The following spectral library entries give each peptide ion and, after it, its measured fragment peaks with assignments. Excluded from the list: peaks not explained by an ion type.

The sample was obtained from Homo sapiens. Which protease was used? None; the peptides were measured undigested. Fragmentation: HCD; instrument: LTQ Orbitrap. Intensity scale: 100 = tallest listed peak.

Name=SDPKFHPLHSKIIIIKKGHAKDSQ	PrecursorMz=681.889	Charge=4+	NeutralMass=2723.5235
peak	ProductMz	int	annotation
1	631.621	100	y22(4+) 13C
2	631.371	70	y22(4+)
3	742.345	14	y7
4	766.443	14	y20(3+)
5	671.735	13	y18(3+)
6	1007.097	11	y18(2+)
7	841.492	10	y22(3+)
8	833.500	9	y15(2+)
9	677.632	8	precursor-NH3(4+)
10	677.881	8	precursor-NH3(4+) 13C
11	870.439	8	y8
12	809.474	8	y21(3+) 13C
13	717.420	8	y19(3+)
14	725.939	8	y13(2+)
15	902.030	7	y16(2+)
16	601.688	7	y16(3+)
17	510.281	6	internal PKFH
18	147.076	6	y1
19	669.396	6	y12(2+)
20	435.722	6	y8(2+)
21	203.065	6	b2
22	175.071	5	a2
23	712.339	5	b6
24	548.267	5	y5
25	234.108	4	y2
26	809.141	4	y21(3+)
27	685.321	4	y6
Confidence: 99%

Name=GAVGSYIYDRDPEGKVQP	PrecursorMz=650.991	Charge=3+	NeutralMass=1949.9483
peak	ProductMz	int	annotation
1	862.415	100	y15(2+)
2	804.883	88	b15(2+)
3	227.102	79	y2-NH3
4	226.118	73	y2-H2O
5	228.133	72	b3
6	129.102	60	internal VG-CO
7	136.075	56	immonium Y
8	708.857	47	y12(2+)
9	116.070	43	y1
10	244.128	36	y2
11	790.389	36	y13(2+)
12	854.412	36	b16(2+)
13	290.112	34	internal GSY-H2O
14	639.345	33	y6-H2O
15	796.378	30	b15-NH3(2+)
16	129.066	30	b2
17	308.122	27	internal GSY
18	754.412	27	y7
19	833.905	27	y14(2+)
20	795.879	23	b15-H2O(2+)
21	853.907	20	y15-NH3(2+)
22	157.097	19	internal VG
23	186.123	17	internal GK
Confidence: 99%

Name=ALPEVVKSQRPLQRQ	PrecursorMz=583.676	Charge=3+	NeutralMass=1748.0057
peak	ProductMz	int	annotation
1	522.300	100	y13(3+)
2	782.946	79	y13(2+)
3	669.899	36	y11(2+)
4	157.133	25	a2
5	734.420	24	y12(2+)
6	620.365	20	y10(2+)
7	227.101	14	internal PE
8	570.831	12	y9(2+)
9	199.107	7	internal PE-CO
10	326.169	7	internal PEV
11	506.784	6	y8(2+)
12	774.434	6	y13-NH3(2+)
13	185.127	6	b2
14	641.372	3	y5
15	489.949	3	y12(3+)
16	559.998	2	y14(3+)
17	725.909	2	y12-NH3(2+)
18	661.390	2	y11-NH3(2+)
19	510.293	2	b5
20	425.237	2	internal PEVV
Confidence: 99%

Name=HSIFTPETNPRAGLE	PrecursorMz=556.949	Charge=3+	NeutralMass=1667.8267
peak	ProductMz	int	annotation
1	642.355	100	y6
2	568.286	51	b5-H2O
3	586.296	48	b5
4	857.444	45	y8
5	756.399	28	y7
6	110.071	25	immonium H
7	225.097	25	b2
8	148.060	24	y1
9	485.249	21	b4
10	120.080	20	immonium F
11	227.102	19	internal PE
12	812.387	17	b7
13	542.270	16	y10(2+)
14	338.181	15	b3
15	199.107	12	internal TP
16	986.488	10	y9
17	895.427	8	b8-H2O
Confidence: 99%